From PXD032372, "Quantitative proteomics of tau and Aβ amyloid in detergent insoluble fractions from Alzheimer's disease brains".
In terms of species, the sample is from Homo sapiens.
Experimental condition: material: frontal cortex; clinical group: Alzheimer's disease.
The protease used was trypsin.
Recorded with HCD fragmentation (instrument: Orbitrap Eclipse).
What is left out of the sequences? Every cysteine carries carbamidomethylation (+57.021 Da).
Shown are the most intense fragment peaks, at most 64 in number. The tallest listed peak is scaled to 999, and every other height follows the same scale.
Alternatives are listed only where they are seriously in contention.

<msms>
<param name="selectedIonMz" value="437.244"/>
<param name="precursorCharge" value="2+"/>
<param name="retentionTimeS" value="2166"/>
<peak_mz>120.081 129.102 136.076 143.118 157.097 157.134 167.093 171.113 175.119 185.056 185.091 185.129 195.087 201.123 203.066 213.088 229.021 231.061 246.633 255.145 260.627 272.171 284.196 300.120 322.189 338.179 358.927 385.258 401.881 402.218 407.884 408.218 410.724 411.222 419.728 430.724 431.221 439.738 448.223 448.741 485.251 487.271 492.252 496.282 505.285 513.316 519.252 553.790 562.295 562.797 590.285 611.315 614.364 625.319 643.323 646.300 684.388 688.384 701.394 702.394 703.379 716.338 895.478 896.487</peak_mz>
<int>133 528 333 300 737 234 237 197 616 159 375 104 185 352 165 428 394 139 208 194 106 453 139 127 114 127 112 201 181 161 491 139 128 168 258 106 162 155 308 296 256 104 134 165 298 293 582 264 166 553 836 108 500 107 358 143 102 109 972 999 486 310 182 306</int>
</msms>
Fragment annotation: y1 +R at 175.119, y5 at 519.252, y6 +A at 590.285, y7 +L at 703.379, b2 +GL at 171.113, b3 +L at 284.196, a2 at 143.118
Best match: GLLAAGTDR (0.99)
Modified residues: none; Elemental formula: C36H64N12O13; Matched intensity: 17%; Protein match: Intraflagellar transport protein 140 homolog (IFT140, Q96RY7); Residues the ladder does not order: G1-L2, A5-D8
Probably co-isolated: SPDLGHSTQIPR (3+, m/z 436.56): b2 at 185.091, y2 at 272.171, b3 at 300.120, y3 at 385.258, y4 at 513.316, y5 at 614.364, y6 at 701.394, y8 at 895.478